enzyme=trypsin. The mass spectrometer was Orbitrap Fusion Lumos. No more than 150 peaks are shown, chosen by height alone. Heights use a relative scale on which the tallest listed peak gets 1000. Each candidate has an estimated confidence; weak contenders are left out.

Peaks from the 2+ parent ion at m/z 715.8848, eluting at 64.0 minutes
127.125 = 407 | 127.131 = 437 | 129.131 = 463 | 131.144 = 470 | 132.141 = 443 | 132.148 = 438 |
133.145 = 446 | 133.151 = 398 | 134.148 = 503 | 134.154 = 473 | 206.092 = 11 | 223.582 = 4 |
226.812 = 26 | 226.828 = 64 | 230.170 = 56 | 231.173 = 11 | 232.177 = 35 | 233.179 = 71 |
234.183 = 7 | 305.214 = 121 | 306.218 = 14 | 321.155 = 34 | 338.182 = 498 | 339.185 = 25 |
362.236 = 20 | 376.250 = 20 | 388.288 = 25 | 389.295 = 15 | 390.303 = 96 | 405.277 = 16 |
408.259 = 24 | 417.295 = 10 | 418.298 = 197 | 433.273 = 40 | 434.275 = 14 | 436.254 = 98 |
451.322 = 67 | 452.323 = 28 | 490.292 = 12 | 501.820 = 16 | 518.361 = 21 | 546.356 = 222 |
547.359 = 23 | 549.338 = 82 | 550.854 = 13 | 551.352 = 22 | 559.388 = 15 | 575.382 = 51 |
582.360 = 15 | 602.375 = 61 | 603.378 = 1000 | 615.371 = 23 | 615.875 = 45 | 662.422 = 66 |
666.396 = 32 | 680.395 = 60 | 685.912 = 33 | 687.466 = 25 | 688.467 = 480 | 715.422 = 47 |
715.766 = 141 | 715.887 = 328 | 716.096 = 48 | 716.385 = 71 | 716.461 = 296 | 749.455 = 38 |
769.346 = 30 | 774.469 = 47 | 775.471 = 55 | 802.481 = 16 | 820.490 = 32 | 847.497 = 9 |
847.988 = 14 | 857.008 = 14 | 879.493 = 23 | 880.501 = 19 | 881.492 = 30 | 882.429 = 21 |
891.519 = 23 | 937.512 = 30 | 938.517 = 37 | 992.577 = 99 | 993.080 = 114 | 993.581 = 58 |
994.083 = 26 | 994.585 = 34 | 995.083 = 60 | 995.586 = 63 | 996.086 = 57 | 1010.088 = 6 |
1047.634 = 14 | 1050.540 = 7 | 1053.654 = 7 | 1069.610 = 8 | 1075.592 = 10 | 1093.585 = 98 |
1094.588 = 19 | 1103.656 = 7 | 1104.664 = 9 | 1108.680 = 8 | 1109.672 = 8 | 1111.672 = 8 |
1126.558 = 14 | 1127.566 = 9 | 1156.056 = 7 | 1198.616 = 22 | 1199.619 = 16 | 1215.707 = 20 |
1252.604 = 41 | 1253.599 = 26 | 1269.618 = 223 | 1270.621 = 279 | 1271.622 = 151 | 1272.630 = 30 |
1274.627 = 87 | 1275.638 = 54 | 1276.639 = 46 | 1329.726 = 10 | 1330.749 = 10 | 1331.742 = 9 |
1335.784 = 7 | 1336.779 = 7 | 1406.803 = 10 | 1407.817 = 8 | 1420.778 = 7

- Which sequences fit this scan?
  * (tmtpro)-MIISAASDYR, 0.99

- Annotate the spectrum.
  338.182 (y2); 769.346 (y7); 882.429 (y8); 436.254 (b1); 549.338 (b2); 662.422 (b3); 749.455 (b4); 820.490 (b5); 891.519 (b6); 1093.585 (b8); 321.155 (y2-NH3); 802.481 (b5-H2O); 408.259 (a1); 715.887 (parent++); 305.214 (whole tag); 127.125 (reporter ion); 127.131 (reporter ion); 129.131 (reporter ion); 131.144 (reporter ion); 132.141 (reporter ion); 132.148 (reporter ion); 133.145 (reporter ion); 133.151 (reporter ion); 134.148 (reporter ion); 134.154 (reporter ion); 306.218 (whole tag M+1); 339.185 (y2 M+1); 716.385 (parent++ M+1); 1094.588 (b8 M+1)

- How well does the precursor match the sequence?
  The calculated value is m/z 715.8853, and the resulting error is -0.7 ppm.

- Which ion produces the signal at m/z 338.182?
  It is y2 at m/z 338.182: the last 2 residues (YR), charge 1+.

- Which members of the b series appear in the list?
  b1, b2, b3, b4, b5, b6 and b8.

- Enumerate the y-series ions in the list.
  y2, y7 and y8.